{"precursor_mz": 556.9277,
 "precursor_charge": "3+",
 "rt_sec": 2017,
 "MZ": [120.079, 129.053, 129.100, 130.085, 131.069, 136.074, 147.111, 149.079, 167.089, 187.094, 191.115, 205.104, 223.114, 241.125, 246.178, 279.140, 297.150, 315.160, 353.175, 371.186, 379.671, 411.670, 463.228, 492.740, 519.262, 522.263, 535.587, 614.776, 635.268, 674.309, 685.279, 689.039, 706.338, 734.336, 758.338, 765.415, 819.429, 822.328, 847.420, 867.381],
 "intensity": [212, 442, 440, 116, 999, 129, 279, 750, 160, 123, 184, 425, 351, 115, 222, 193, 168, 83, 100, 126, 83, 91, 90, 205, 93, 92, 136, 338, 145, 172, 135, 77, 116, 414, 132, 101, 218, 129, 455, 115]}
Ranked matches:
1. AERDYVIHEDFM[+15.9949]K (0.99)
Elemental formula: C73H109N19O24S
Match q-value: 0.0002
Neutral mass: 1667.761 Da
Peak labels: 120.079 (F immonium) | 129.100 (y1-H2O) | 130.085 (y1-NH3) | 136.074 (Y immonium) | 147.111 (y1) | 379.671 (y6-CH4SO^2+) | 411.670 (y6^2+) | 492.740 (b8^2+) | 535.587 (precursor-CH4SO^3+) | 614.776 (b10^2+) | 635.268 (b5) | 685.279 (y5) | 706.338 (a6) | 734.336 (b6) | 758.338 (y6-CH4SO) | 819.429 (a7) | 822.328 (y6) | 847.420 (b7)

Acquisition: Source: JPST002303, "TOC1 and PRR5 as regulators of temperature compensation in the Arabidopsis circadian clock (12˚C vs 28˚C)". The biological material was derived from Arabidopsis thaliana. Proteolysis: trypsin. Fragmentation was carried out by HCD, with Orbitrap Exploris 480 as the instrument.